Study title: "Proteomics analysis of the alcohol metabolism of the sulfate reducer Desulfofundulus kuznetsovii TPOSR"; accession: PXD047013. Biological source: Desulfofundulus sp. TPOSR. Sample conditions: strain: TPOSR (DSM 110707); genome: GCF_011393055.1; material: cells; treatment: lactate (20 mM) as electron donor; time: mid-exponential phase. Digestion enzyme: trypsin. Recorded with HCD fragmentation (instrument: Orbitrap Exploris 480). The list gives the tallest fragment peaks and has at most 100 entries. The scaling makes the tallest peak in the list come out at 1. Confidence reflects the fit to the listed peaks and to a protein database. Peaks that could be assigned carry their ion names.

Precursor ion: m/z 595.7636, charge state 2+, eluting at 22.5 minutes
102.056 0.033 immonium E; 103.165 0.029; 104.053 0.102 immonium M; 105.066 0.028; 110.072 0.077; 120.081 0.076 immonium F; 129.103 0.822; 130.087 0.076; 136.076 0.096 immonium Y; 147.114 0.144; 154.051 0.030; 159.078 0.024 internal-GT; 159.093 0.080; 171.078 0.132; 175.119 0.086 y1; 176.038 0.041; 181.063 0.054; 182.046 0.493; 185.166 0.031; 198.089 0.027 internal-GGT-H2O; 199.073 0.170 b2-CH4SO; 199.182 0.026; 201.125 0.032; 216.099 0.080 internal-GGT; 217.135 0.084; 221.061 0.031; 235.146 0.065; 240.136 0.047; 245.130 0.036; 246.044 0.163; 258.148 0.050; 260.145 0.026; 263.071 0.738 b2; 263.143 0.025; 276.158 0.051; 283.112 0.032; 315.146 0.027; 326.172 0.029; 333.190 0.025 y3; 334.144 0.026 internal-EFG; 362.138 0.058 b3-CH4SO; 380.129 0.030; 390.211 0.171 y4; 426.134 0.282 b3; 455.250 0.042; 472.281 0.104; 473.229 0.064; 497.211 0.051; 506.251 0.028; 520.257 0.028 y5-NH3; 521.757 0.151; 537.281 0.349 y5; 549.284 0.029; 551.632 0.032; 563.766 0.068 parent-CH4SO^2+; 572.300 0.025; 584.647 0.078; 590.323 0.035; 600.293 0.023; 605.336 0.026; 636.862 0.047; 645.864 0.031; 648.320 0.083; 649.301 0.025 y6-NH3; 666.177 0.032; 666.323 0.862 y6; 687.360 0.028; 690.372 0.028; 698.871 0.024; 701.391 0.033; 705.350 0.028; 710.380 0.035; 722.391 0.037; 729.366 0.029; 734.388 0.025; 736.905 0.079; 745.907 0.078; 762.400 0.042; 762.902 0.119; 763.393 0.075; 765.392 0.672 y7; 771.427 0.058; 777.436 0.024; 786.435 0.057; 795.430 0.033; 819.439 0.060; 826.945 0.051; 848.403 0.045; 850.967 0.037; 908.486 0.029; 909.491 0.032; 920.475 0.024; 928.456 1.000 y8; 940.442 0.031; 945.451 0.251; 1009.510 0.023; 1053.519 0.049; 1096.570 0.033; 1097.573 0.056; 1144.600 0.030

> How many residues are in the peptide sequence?
Residues: 10.

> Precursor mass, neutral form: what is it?
The neutral mass is 1189.513 Da, from (m/z − 1.00728) × 2.

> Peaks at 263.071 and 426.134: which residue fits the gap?
Spacing 163.063 -> tyrosine (Y), residue mass 163.063.

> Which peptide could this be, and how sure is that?
DM(+15.99)YVEFGGTR
Confidence: 99%

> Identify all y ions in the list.
y1, y3, y4, y5, y6, y7 and y8.

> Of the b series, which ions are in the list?
b2 and b3.